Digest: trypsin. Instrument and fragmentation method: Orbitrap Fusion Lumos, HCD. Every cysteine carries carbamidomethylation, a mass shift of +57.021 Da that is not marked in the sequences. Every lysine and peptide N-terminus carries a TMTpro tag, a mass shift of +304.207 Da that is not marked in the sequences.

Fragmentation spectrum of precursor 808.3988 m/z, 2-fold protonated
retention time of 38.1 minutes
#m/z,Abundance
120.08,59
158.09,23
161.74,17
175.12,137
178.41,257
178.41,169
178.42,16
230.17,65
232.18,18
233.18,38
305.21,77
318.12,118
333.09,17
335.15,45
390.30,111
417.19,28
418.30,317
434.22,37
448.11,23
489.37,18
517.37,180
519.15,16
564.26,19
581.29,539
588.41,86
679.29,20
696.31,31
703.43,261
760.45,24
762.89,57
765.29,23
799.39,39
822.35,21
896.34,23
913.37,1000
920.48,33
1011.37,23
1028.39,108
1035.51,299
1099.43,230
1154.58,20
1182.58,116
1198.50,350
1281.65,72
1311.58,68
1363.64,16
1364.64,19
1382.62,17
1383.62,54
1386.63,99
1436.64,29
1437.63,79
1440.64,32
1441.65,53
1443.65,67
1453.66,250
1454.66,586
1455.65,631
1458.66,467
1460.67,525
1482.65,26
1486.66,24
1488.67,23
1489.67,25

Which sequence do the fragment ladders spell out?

The neutral mass calculated from the precursor m/z 808.3988 and charge 2+ is 1614.783 Da.

Series: y; read from: C-terminus; start: water plus a proton (19.018):
y1 175.12: +156.10 = R
y2 335.15: +160.03 = C(+57.02)
y3 434.22: +99.07 = V
y4 581.29: +147.07 = F
y5 696.31: +115.02 = D
y7 913.37: +217.06 = possibly C(+57.02) + G
y8 1028.39: +115.02 = D
y9 1099.43: +71.04 = A
y10 1198.50: +99.07 = V
Remainder from the last y ion to MH+: 417.29 = L/I with the terminal +304.21

b ladder as read from the N-terminus, with a proton (1.007) as the base:
b1 418.30: +417.29 = L/I with the terminal +304.21
b2 517.37: +99.07 = V
b3 588.41: +71.04 = A
b4 703.43: +115.02 = D
b5 760.45: +57.02 = G
b6 920.48: +160.03 = C(+57.02)
b7 1035.51: +115.03 = D
b8 1182.58: +147.07 = F
b9 1281.65: +99.07 = V
How far from the last b ion to MH+ minus water? 316.13 = possibly C(+57.02) + R

The peptide in the match is LVADGCDFVCR, at 1614.782 Da by calculation. The steps do not tell L from I, so the letters chosen there are not shown by the ladders.

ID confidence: very strong
Fragment annotation: y1 at 175.12; y2 at 335.15; y3 at 434.22; y4 at 581.29; y5 at 696.31; y7 at 913.37; y8 at 1028.39; y9 at 1099.43; y10 at 1198.50; b1 at 418.30; b2 at 517.37; b3 at 588.41; b4 at 703.43; b5 at 760.45; b6 at 920.48; b7 at 1035.51; b8 at 1182.58; b9 at 1281.65; y1-NH3 at 158.09; y2-NH3 at 318.12; y3-NH3 at 417.19; y4-NH3 at 564.26; y5-NH3 at 679.29; y7-NH3 at 896.34; y8-NH3 at 1011.37; a1 at 390.30; a2 at 489.37; a8 at 1154.58; prec-H2O(2+) at 799.39; int. DGC at 333.09; int. DGCD at 448.11; imm F at 120.08; intact tag at 305.21